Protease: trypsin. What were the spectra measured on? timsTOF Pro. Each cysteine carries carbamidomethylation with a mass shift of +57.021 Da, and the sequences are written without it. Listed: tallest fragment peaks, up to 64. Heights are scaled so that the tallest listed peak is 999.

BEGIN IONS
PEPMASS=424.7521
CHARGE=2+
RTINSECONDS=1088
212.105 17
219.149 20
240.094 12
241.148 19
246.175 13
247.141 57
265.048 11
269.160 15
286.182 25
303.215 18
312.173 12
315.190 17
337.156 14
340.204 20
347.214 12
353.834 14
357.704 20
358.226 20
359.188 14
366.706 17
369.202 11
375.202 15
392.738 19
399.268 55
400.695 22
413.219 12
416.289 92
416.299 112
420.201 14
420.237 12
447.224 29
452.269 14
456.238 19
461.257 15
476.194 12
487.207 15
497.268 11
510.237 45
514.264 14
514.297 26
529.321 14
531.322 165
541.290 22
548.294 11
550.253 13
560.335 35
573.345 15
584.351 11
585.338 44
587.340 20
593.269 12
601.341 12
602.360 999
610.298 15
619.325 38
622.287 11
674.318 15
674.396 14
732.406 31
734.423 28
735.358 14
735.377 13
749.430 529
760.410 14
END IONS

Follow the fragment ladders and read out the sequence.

Precursor: m/z 424.7521; charge: 2+; neutral mass: 847.490 Da.

The y ladder begins at 19.018 (water plus a proton) and is read from the C-terminus:
y2 303.215: +284.197 = possibly K + R (order not shown)
y3 416.299: +113.084 = L/I
y4 531.322: +115.023 = D
y5 602.360: +71.038 = A
y6 749.430: +147.070 = F
Delta mass, final y ion to intact peptide (MH+): 99.07 = V

b ions read from the N-terminal end; the starting point is a proton (1.007):
b2 247.141: +246.134 = possibly F + V (order not shown)
b ion 674.396: +427.255 = an open gap
Last b ion to MH+ minus water: 156.09 = R

From b 674.396, y 303.215 and the neutral mass: 128.11 = K

The peptide in the match is VFADLKR, at 847.492 Da by calculation. The mass differences alone cannot distinguish L from I.

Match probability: 99%
Fragment matches:
- y5, 602.360
- y6, 749.430
- y4, 531.322
- y3, 416.299
- b2, 247.141
- y3-NH3, 399.268
- y5-NH3, 585.338
- y6-NH3, 732.406
- internal FADL, 447.224
- y4-NH3, 514.297
- y2-NH3, 286.182
- a2, 219.149
- y2, 303.215
- y6-NH3(2+), 366.706
- b6, 674.396
- y5-H2O, 584.351